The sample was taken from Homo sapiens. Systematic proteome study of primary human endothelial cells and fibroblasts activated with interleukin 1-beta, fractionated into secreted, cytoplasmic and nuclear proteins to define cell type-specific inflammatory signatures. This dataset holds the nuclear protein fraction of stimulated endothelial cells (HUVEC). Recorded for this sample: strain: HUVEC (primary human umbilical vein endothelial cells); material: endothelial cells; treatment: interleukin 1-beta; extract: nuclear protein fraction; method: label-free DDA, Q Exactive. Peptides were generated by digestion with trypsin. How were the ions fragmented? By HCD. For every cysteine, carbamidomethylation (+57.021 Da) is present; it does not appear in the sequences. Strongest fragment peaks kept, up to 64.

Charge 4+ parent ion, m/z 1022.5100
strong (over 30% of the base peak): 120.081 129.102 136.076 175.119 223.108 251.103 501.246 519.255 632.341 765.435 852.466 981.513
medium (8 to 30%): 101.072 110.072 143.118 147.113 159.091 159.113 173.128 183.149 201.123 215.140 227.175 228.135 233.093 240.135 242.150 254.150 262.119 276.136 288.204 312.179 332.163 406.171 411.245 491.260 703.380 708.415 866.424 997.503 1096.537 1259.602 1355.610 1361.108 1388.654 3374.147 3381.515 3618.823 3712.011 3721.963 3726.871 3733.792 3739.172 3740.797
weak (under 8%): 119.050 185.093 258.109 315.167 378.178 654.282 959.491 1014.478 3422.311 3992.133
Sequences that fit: {"YSVWVGGSILASLSTFQQMWISKQEYDESGPSIVHR selected as M+1": "strong, 90%"}
Modified residues: none; Calculated monoisotopic mass: 4084.9993 Da; Neutral mass: 4086.011 Da (M+1 peak); Order not shown by the fragments: Y1-S2, V3-I21, S22-Q24, P31-I33
Fragment ions: 136.076 [Imm-Y] | 120.081 [Imm-F] | 175.119 [y1] | 981.513 [y9] | 251.103 [b2] | 765.435 [y7] | 223.108 [a2] | 852.466 [y8] | 201.123 [int SI] | 1096.537 [y10] | 708.415 [y6] | 411.245 [y3] | 866.424 [y15++] | 233.093 [b2-H2O] | 1259.602 [y11] | 110.072 [Imm-H] | 101.072 [Imm-Q] | 332.163 [b3-H2O] | 312.179 [y2] | 173.128 [int SI-CO] | 491.260 [y9++] | 276.136 [int FQ] | 227.175 [int IL] | 159.091 [Imm-W] | 1388.654 [y12] | 258.109 [int QE] | 185.093 [int PS] | 315.167 [int GGSI]